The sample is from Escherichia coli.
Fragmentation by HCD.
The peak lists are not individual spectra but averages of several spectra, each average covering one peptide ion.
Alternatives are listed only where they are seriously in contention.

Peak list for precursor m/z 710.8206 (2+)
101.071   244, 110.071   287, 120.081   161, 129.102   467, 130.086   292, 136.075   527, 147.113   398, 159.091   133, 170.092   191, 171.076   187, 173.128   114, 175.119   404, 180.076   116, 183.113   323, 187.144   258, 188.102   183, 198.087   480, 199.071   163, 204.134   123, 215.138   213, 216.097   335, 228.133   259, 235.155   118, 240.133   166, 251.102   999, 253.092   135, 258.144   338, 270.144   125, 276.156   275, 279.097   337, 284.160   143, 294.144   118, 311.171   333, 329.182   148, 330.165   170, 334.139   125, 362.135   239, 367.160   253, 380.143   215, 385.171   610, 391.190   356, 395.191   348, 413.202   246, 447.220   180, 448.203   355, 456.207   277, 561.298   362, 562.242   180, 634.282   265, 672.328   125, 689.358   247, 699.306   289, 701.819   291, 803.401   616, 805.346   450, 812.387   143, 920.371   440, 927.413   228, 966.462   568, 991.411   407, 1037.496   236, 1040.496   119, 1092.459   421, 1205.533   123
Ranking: {"QSITADGNWGDEK": 0.99}
Chemical formula: C59H89N17O24
Bond coverage: 9 of 12
Source protein: Maltose/maltodextrin transport system permease protein MalF (malF, P02916)
Protein positions: 238-250
Species: Escherichia coli
Order taken from the database: Q1-S2, G7-N8, G10-D11
Identified fragments:
101.071   244 (a1+), 110.071   287 (unknown), 120.081   161 (unknown), 129.102   467 (y1-H2O+), 130.086   292 (y1-NH3+), 136.075   527 (unknown), 147.113   398 (y1+), 159.091   133 (W immonium), 170.092   191 (unknown), 171.076   187 (unknown), 173.128   114 (unknown), 175.119   404 (unknown), 180.076   116 (unknown), 183.113   323 (unknown), 187.144   258 (unknown), 188.102   183 (a2+), 198.087   480 (b2-H2O+), 199.071   163 (b2-NH3+), 204.134   123 (unknown), 215.138   213 (unknown), 216.097   335 (b2+), 228.133   259 (unknown), 235.155   118 (unknown), 240.133   166 (unknown), 251.102   999 (unknown), 253.092   135 (unknown), 258.144   338 (y2-H2O+), 270.144   125 (unknown), 276.156   275 (y2+), 279.097   337 (unknown), 284.160   143 (unknown), 294.144   118 (unknown), 311.171   333 (b3-H2O+), 329.182   148 (b3+), 330.165   170 (unknown), 334.139   125 (unknown), 362.135   239 (unknown), 367.160   253 (unknown), 380.143   215 (unknown), 385.171   610 (unknown), 391.190   356 (unknown), 395.191   348 (unknown), 413.202   246 (b4-NH3+), 447.220   180 (unknown), 448.203   355 (y4+), 456.207   277 (unknown), 561.298   362 (unknown), 562.242   180 (unknown), 634.282   265 (y5+), 672.328   125 (unknown), 689.358   247 (unknown), 699.306   289 (unknown), 701.819   291 (parent-H2O++), 803.401   616 (unknown), 805.346   450 (y7+), 812.387   143 (unknown), 920.371   440 (y8+), 927.413   228 (unknown), 966.462   568 (unknown), 991.411   407 (y9+), 1037.496   236 (unknown), 1040.496   119 (unknown), 1092.459   421 (y10+), 1205.533   123 (y11+)